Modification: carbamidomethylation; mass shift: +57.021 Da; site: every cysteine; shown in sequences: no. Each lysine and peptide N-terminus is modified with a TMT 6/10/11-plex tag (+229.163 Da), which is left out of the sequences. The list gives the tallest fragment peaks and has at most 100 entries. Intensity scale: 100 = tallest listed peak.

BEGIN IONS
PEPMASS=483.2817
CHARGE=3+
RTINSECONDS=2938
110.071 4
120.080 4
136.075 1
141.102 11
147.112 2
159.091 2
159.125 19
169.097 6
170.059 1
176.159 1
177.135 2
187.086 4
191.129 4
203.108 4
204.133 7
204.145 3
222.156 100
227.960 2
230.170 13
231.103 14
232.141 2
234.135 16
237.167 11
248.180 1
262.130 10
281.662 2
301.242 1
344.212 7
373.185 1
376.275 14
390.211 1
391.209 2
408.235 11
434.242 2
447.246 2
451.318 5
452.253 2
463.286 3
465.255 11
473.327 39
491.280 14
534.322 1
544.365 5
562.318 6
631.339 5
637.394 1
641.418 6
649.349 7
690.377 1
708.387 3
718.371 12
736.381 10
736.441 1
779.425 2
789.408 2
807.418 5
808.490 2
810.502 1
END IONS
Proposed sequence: NFASSAPAPK, probability 99%
Molecular formula: C60[13C]8H108N14[15N]2O18
Intensity explained: 39%
Cleavages seen: 9 of 9
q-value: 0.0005
From protein: Anillin (scra, Q9V4P1)
Location: 331-340
Species: Drosophila melanogaster
Order not fixed by the main ion series: none
Peak identities: 376.275 [y1] | 473.327 [y2] | 237.167 [y2^2] | 544.365 [y3] | 641.418 [y4] | 344.212 [b1] | 491.280 [b2] | 562.318 [b3] | 649.349 [b4] | 736.381 [b5] | 807.418 [b6] | 631.339 [b4-18] | 718.371 [b5-18] | 789.408 [b6-18] | 463.286 [a2] | 534.322 [a3] | 708.387 [a5] | 779.425 [a6] | 120.080 [imm. F] | 230.170 [whole tag]

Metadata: Source species: Drosophila melanogaster. Recorded for this sample: material: embryos; time: 18-24 h after egg laying; extract: anti-HA immunoprecipitation; mixed conditions: BRWD3-HA IP and Oregon-R control IP, 3 replicates each. Proteolysis: trypsin. These are HCD spectra acquired on Orbitrap Fusion.